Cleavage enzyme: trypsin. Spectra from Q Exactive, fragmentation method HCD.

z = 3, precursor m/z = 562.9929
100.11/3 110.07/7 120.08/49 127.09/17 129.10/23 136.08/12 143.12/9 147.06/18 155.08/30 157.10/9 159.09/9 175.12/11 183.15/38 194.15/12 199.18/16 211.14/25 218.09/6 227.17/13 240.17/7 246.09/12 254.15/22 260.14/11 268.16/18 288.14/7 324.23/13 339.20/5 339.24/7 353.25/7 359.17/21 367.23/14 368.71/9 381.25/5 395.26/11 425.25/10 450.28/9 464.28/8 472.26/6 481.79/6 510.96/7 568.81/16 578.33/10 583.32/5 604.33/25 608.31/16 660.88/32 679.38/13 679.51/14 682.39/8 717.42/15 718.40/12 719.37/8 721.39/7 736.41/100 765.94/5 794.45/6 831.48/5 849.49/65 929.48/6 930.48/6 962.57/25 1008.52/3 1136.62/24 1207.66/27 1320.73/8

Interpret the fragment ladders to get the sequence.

The precursor's neutral mass is 1685.957 Da, given m/z 562.9929 and charge 3+.

Beginning at water plus a proton (19.018), read the y ions from the C-terminus:
y? 450.28: +431.26 = a gap of unknown composition
y? 578.33: +128.05 = Q
y? 679.38: +101.05 = T
y? 736.41: +57.03 = G
y? 849.49: +113.08 = L/I
y? 962.57: +113.08 = L/I
y? 1136.62: +174.05 = a gap that may be A + C, or S + S (this step gives no order)
y? 1207.66: +71.04 = A
y? 1320.73: +113.07 = L/I
How far from the last y ion to MH+? 366.23 = a gap of unknown composition

b series (read from the N-terminus; start 1.007, a proton):
b? 157.10: +156.09 = a gap that may be R, or G + V (this step gives no order)
b? 254.15: +97.05 = P
b? 367.23: +113.08 = L/I

That gives [156.09 Da]PLLA[174.05 Da]LLGTQ[431.26 Da]; these steps do not settle the rest. I and L are not distinguished.

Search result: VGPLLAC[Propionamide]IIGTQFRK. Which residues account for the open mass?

156.09 = VG (calculated 156.090)
174.05 = C[Propionamide] (calculated 174.046)
431.26 = FRK (calculated 431.264)
Its calculated mass is 1685.965 Da, and the precursor gives 1685.957.

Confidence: highly likely
Assigned peaks:
- 120.08: immonium F
- 127.09: int GP-CO
- 129.10: a2
- 155.08: int GP
- 157.10: b2
- 183.15: int PL-CO
- 199.18: int LL-CO
- 211.14: int PL
- 218.09: int AC[Propionamide]-CO
- 227.17: int LL
- 246.09: int AC[Propionamide]
- 254.15: b3
- 260.14: int C[Propionamide]I-CO
- 268.16: int GPL
- 288.14: int C[Propionamide]I
- 324.23: int PLL
- 339.24: a4
- 359.17: int LAC[Propionamide]
- 367.23: b4
- 368.71: y6 2+
- 381.25: int GPLL
- 395.26: int PLLA
- 425.25: y7 2+
- 450.28: y3
- 472.26: int LLAC[Propionamide]
- 481.79: y8 2+
- 510.96: y13 3+
- 568.81: y9 2+
- 578.33: y4
- 604.33: y10 2+
- 660.88: y11 2+
- 679.38: y5
- 682.39: int PLLAC[Propionamide]I
- 717.42: y12 2+
- 718.40: y6-H2O
- 719.37: y6-NH3
- 736.41: y6
- 765.94: y13 2+
- 794.45: y14 2+
- 831.48: y7-H2O
- 849.49: y7
- 962.57: y8
- 1136.62: y9
- 1207.66: y10
- 1320.73: y11